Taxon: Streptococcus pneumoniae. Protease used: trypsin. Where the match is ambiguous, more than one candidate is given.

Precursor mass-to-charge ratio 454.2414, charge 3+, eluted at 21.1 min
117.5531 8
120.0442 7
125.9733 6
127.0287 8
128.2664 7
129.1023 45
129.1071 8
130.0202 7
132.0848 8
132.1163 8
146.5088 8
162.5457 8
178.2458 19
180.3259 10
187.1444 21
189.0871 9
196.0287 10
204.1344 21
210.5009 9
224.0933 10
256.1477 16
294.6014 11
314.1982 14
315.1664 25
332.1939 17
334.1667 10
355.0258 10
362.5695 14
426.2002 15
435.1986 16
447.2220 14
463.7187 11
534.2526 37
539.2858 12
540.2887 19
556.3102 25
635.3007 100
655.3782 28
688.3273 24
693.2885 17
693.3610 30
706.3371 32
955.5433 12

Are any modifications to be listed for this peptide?
None to report.

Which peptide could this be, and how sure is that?
  LKEANVATSDQGK (prob. 99%)

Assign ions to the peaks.
y1-H2O (129.10); internal TS (189.09); y2 (204.13); y3-NH3 (315.17); y3 (332.19); y4 (447.22); y5 (534.25); b5-NH3 (539.29); b5 (556.31); y6 (635.30); b6 (655.38); y7-H2O (688.33); y7 (706.34)

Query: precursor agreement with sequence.
The expected m/z is 454.2404, making the error +2.2 ppm.

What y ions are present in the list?
y2, y3, y4, y5, y6 and y7.

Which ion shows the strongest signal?
The identity of the m/z 635.3007 peak is y6: the last 6 residues (TSDQGK), charge 1+.

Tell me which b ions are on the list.
b5 and b6.